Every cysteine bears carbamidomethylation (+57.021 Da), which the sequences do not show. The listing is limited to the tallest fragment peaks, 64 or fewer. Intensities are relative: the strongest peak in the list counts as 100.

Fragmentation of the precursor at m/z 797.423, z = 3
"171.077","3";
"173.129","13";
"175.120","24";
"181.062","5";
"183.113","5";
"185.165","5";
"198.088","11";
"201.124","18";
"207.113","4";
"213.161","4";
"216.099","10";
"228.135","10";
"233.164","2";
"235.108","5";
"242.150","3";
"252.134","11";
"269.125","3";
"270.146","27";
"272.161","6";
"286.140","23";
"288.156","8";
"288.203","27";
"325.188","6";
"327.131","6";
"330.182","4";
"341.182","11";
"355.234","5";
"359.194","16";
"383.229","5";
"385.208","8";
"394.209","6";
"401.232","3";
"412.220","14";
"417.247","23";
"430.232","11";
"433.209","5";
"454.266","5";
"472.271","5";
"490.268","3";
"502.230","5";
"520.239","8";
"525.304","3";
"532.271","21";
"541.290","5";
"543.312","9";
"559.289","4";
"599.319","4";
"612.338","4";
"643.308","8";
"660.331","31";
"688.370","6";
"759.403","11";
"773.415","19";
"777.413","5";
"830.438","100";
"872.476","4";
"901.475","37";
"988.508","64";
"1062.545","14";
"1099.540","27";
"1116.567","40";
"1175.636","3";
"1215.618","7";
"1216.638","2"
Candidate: ISSLAASFIGDLVQSAGLQDELR 99%
Mods: none
Monoisotopic mass: 2389.2489 Da
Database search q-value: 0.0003
Protein match: Phosphoacetylglucosamine mutase (SMACR_05188, A0A8S8ZSI7)
Location: 312-334
Measured neutral mass: 2389.247 Da
Residues whose order the peaks leave open: I1-S2, L4-A5, S7-F8, I9-D11
Marked peaks:
"171.077","3" <?>;
"173.129","13" <a2>;
"175.120","24" <y1>;
"181.062","5" <?>;
"183.113","5" <b2-H2O>;
"185.165","5" <internal LV-CO>;
"198.088","11" <internal QS-H2O>;
"201.124","18" <b2>;
"207.113","4" <internal SF-CO>;
"213.161","4" <internal LV>;
"216.099","10" <internal QS>;
"228.135","10" <internal VQ>;
"233.164","2" <?>;
"235.108","5" <internal SF>;
"242.150","3" <internal LQ>;
"252.134","11" <?>;
"269.125","3" <?>;
"270.146","27" <b3-H2O>;
"272.161","6" <internal SLA>;
"286.140","23" <internal IGD>;
"288.156","8" <b3>;
"288.203","27" <y2>;
"325.188","6" <?>;
"327.131","6" <?>;
"330.182","4" <?>;
"341.182","11" <?>;
"355.234","5" <?>;
"359.194","16" <internal SSLA>;
"383.229","5" <b4-H2O>;
"385.208","8" <internal GDLV>;
"394.209","6" <?>;
"401.232","3" <?>;
"412.220","14" <?>;
"417.247","23" <y3>;
"430.232","11" <?>;
"433.209","5" <internal FIGD>;
"454.266","5" <b5-H2O>;
"472.271","5" <b5>;
"490.268","3" <?>;
"502.230","5" <?>;
"520.239","8" <?>;
"525.304","3" <b6-H2O>;
"532.271","21" <y4>;
"541.290","5" <?>;
"543.312","9" <b6>;
"559.289","4" <?>;
"599.319","4" <y11-H2O++>;
"612.338","4" <b7-H2O>;
"643.308","8" <y5-NH3>;
"660.331","31" <y5>;
"688.370","6" <?>;
"759.403","11" <b8-H2O>;
"773.415","19" <y6>;
"777.413","5" <b8>;
"830.438","100" <y7>;
"872.476","4" <b9-H2O>;
"901.475","37" <y8>;
"988.508","64" <y9>;
"1062.545","14" <b11>;
"1099.540","27" <y10-NH3>;
"1116.567","40" <y10>;
"1175.636","3" <b12>;
"1215.618","7" <y11>;
"1216.638","2" <?>

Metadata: Taxon: Sordaria macrospora. The sample: material: mycelium, biotin affinity-enriched proteins; medium: Biomalt maize medium. Proteins were cut into peptides with trypsin. Measurements were performed with Q Exactive HF as the instrument. These are deconvoluted peaks, so an ion of higher charge, the precursor included, can appear at its 1+ m/z.